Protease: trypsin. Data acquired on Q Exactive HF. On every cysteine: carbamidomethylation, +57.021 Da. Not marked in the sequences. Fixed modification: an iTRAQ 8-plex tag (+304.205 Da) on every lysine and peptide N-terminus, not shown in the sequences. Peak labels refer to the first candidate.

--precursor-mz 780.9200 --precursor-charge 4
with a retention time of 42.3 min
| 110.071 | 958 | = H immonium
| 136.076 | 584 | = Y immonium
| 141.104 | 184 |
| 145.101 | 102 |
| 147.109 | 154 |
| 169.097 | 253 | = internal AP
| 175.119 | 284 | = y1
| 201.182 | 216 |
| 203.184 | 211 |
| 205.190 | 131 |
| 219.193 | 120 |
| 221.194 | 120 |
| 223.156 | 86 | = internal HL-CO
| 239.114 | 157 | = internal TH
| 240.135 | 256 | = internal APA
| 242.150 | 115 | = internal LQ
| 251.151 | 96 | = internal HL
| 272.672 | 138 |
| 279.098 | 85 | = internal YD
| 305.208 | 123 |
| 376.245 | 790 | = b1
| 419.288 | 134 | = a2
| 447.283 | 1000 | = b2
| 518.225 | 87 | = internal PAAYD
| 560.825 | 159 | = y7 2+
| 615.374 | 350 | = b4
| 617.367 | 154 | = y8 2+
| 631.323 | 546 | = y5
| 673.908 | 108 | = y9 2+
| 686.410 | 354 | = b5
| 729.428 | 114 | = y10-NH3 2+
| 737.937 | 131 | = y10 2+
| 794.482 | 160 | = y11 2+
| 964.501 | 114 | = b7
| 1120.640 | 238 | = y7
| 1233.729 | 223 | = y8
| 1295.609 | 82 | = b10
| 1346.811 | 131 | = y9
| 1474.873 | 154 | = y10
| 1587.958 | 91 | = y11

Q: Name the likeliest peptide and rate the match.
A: AAPAAYDESDTHLQILGKPVMER, 0.99

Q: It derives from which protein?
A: Guanidinoacetate N-methyltransferase (GAMT, A0A452E1U9), residues 22 to 44.